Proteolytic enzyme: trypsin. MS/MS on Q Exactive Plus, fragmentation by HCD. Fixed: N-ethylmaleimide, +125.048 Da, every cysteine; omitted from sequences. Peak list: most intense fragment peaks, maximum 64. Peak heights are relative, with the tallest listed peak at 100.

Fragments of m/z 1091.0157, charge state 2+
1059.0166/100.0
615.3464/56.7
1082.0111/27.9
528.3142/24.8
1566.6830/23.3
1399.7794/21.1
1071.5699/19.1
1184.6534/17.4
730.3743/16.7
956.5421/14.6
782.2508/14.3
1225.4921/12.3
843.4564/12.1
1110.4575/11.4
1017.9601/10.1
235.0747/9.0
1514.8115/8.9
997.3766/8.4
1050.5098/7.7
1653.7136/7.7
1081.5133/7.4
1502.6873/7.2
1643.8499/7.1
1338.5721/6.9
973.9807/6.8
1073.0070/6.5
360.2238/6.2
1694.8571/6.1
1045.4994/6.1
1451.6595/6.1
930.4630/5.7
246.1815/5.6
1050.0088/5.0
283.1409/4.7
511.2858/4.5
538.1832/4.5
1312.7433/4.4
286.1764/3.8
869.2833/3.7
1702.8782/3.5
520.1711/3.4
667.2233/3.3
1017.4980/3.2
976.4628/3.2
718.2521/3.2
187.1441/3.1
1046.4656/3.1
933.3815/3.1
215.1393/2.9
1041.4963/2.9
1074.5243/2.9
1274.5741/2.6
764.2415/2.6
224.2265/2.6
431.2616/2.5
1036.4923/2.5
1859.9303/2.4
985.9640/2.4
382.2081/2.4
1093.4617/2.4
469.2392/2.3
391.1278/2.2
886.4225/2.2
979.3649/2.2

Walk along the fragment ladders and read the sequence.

Precursor m/z 1091.0157 at 2+ works out to 2180.017 Da neutral mass.

y ladder from the C-terminus, baseline water + proton = 19.018:
y2 246.1815: +227.1637 = possibly K + V (order not shown)
y3 360.2238: +114.0423 = N
y4 431.2616: +71.0378 = A
y5 528.3142: +97.0526 = P
y6 615.3464: +87.0322 = S
y7 730.3743: +115.0279 = D
y8 843.4564: +113.0821 = L/I
y9 956.5421: +113.0857 = L/I
y10 1071.5699: +115.0278 = D
y11 1184.6534: +113.0835 = L/I
y12 1312.7433: +128.0899 = K
y13 1399.7794: +87.0361 = S
y14 1514.8115: +115.0321 = D
y15 1643.8499: +129.0384 = E
y17 1859.9303: +216.0804 = possibly D + T, or E + S (order not shown)
From the final y ion to the whole peptide (MH+): 321.09 = a gap that this step does not resolve

b series read N-terminus first; origin at a proton (1.007):
b2 235.0747: +234.0674 = possibly M(+15.99) + S (order not shown)
b 538.1832: +303.1085 = a gap that this step does not resolve
b 667.2233: +129.0401 = E
b 782.2508: +115.0275 = D
b 869.2833: +87.0325 = S
b 997.3766: +128.0933 = K
b 1110.4575: +113.0809 = L/I
b 1225.4921: +115.0346 = D
b 1338.5721: +113.0800 = L/I
b 1451.6595: +113.0874 = L/I
b 1566.6830: +115.0235 = D
b 1653.7136: +87.0306 = S

Across the two ladders, b 235.0747 to the complement of y 1859.9303: 87.03 = S

Result: {234.0674}S{216.0804}EDSKLDLLDSPAN{227.1637}, incomplete where a mass is shown. Any L could be I.

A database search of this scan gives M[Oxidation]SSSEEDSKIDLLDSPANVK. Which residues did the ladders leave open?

234.0674 Da is M[Oxidation]S, whose residues add up to 234.067.
216.0804 Da is SE, whose residues add up to 216.075.
227.1637 Da is VK, whose residues add up to 227.163.
Its calculated mass is 2180.015 Da, and the precursor gives 2180.017.

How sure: 99%
Fragment ions:
246.1815 → y2
360.2238 → y3
431.2616 → y4
528.3142 → y5
615.3464 → y6
730.3743 → y7
843.4564 → y8
956.5421 → y9
1071.5699 → y10
1184.6534 → y11
1312.7433 → y12
1399.7794 → y13
1514.8115 → y14
1643.8499 → y15
1859.9303 → y17
930.4630 → y17^2+
973.9807 → y18^2+
1017.4980 → y19^2+
235.0747 → b2
538.1832 → b5
667.2233 → b6
782.2508 → b7
869.2833 → b8
997.3766 → b9
1110.4575 → b10
1225.4921 → b11
1338.5721 → b12
1451.6595 → b13
1566.6830 → b14
1653.7136 → b15
1017.9601 → b19^2+
511.2858 → y5-NH3
391.1278 → b4-H2O
520.1711 → b5-H2O
718.2521 → b7-CH4SO
764.2415 → b7-H2O
933.3815 → b9-CH4SO
979.3649 → b9-H2O
1046.4656 → b10-CH4SO
1274.5741 → b12-CH4SO
1502.6873 → b14-CH4SO
1059.0166 → parent-CH4SO^2+
1082.0111 → parent-H2O^2+
283.1409 → int(PAN)
382.2081 → int(PANV)